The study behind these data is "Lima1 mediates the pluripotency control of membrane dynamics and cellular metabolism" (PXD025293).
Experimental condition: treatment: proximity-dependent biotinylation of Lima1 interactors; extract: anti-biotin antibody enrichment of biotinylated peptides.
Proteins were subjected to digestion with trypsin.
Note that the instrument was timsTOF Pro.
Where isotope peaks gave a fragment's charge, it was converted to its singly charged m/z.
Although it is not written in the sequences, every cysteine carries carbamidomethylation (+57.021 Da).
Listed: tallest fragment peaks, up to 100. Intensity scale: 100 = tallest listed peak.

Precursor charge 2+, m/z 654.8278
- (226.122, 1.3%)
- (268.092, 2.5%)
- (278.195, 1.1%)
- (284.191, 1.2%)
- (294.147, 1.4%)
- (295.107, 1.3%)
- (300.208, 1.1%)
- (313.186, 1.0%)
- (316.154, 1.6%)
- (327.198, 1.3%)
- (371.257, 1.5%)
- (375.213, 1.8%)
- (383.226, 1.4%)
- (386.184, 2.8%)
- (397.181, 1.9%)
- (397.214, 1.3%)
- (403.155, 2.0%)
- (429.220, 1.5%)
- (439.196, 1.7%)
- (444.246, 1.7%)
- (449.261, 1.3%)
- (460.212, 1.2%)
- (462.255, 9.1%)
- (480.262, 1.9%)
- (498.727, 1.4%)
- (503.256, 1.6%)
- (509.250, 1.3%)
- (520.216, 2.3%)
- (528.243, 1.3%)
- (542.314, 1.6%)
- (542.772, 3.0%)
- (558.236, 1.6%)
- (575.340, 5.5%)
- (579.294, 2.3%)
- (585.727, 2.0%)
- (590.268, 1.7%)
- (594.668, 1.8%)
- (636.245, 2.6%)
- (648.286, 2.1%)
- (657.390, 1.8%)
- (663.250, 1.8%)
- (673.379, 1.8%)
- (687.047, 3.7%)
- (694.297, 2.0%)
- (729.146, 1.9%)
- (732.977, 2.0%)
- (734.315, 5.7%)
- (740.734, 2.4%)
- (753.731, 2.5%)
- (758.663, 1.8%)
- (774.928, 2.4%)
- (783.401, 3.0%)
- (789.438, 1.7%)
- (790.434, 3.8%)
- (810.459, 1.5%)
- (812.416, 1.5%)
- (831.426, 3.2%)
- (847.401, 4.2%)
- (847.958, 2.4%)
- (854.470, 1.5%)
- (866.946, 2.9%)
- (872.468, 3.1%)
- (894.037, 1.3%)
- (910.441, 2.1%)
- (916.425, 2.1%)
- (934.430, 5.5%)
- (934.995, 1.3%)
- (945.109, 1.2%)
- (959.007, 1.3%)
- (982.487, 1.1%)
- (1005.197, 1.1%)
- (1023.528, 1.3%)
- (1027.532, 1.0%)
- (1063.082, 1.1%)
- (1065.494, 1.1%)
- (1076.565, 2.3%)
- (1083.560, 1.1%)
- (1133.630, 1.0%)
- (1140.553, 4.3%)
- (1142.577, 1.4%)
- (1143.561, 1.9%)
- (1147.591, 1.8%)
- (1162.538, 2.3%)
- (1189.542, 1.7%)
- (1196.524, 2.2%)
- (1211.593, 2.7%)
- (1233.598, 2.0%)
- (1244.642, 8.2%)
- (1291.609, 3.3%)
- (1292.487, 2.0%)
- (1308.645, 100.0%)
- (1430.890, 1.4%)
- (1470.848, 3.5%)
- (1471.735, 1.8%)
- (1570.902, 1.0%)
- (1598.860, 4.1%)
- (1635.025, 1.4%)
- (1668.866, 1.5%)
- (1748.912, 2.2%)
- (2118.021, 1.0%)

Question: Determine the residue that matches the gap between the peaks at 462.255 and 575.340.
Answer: Here the gap is 113.085, a match for leucine or isoleucine (L/I) with its residue mass of 113.084.

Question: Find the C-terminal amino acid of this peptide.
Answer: K (lysine).

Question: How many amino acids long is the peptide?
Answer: Its length is 12 residues.

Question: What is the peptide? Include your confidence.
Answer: {"PAGFM[Oxidation]DVISIDK": "very high, 99%"}

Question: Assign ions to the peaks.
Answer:
p: 1308.645
y4: 462.255
b7: 734.315
y5: 575.340
b9: 934.430
y10: 1140.553
b8: 847.401
y8-CH4SO: 872.468
b8-CH4SO: 783.401
y11: 1211.593
b5: 520.216
y10-CH4SO: 1076.565
b11: 1162.538
b9-H2O: 916.425
y11-CH4SO: 1147.591
y6-NH3: 657.390
y7: 789.438
y4-H2O: 444.246
b3: 226.122

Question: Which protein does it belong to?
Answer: Small ribosomal subunit protein eS4 (Rps4x, P62702), residues 83 to 94; it is shared, with other genes numbering 1.

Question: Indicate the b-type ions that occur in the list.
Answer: b3, b5, b7, b8, b9 and b11.

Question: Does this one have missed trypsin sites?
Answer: None were missed.